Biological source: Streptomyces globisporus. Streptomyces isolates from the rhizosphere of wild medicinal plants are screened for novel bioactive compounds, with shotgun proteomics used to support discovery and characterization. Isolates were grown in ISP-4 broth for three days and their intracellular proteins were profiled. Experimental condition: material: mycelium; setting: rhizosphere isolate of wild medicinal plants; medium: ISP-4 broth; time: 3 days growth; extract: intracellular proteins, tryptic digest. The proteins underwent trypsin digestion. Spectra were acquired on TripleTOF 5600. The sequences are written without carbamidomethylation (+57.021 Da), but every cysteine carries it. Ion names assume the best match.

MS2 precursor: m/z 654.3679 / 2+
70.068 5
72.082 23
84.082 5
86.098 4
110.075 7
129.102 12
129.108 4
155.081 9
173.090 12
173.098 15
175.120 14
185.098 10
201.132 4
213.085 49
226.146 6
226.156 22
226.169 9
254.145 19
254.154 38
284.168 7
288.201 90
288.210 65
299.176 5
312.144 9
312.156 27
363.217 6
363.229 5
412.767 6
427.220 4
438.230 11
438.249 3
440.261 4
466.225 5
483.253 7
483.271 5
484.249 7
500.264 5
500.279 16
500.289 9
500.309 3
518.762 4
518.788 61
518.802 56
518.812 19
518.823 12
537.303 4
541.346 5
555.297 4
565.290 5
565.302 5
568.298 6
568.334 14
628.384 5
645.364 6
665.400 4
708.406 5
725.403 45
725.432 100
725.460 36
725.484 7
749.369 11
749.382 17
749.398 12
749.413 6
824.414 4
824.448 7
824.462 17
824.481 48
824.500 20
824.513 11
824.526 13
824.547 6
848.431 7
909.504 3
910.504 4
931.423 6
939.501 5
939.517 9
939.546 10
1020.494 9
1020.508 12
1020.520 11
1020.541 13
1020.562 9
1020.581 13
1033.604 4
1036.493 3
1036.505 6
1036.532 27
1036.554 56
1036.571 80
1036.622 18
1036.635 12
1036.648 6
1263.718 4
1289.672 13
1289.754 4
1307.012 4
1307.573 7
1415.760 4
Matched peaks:
m/z 175.120: y1 +R
m/z 288.201: y2 +L
m/z 500.279: y4 +PD
m/z 628.384: y5 +K
m/z 725.432: y6 +P
m/z 363.217: y6^2
m/z 824.500: y7 +V
m/z 939.517: y8 +D
m/z 1036.571: y9 +P
m/z 518.788: y9^2
m/z 568.334: y10^2 +V
m/z 173.090: b2 +AT
m/z 484.249: b5 +VPD
m/z 1020.541: b10
m/z 483.253: y4-NH3
m/z 708.406: y6-NH3
m/z 155.081: b2-H2O
m/z 254.154: b3-H2O
m/z 466.225: b5-H2O
m/z 565.302: b6-H2O
m/z 645.364: precursor-H2O^2
m/z 312.156: int. VPD
m/z 537.303: int. PDVPK
m/z 70.068: immonium P
m/z 72.082: immonium V
m/z 84.082: immonium K-NH3
m/z 86.098: immonium L/I
Shortlist:
* ATVPDVPKPDLR (confidence 0.99)
Mods: none
Calculated monoisotopic mass: 1306.7245 Da
Bond coverage: 9 of 11
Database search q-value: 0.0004
Observed mass: 1306.721 Da
Order taken from the database: A1-T2, P9-D10